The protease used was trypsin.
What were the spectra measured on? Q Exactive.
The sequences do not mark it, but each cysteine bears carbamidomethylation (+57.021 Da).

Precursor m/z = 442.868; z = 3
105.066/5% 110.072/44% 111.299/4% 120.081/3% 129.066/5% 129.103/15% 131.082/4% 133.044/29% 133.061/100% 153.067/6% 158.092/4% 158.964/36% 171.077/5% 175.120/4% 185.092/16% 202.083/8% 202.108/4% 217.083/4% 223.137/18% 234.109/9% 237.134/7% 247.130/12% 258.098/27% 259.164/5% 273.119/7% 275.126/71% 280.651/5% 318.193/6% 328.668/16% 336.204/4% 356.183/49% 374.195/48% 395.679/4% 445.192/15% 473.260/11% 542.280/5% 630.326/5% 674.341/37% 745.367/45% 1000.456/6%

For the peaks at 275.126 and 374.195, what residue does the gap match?
A residue mass of 99.068, that of valine (V), matches the observed gap of 99.069.

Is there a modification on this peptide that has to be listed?
Nope.

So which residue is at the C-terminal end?
N, that is, asparagine.

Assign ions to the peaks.
110.072 = immonium H; 133.044 = immonium C(cam); 133.061 = y1; 202.083 = internal SN; 217.083 = y2-NH3; 234.109 = y2; 237.134 = b4++; 247.130 = a2; 273.119 = internal SNA; 275.126 = b2; 280.651 = b5++; 328.668 = b6-H2O++; 336.204 = internal HVV; 356.183 = b3-H2O; 374.195 = b3; 473.260 = b4; 542.280 = b5-H2O; 674.341 = b6

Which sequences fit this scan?
HHVVSNASCTTN
Probability correct: 0.99

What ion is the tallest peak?
m/z 133.061 represents y1, namely the last residue (N), charge 1+.

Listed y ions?
y1 and y2.

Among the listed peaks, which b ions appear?
b2, b3, b4, b5 and b6.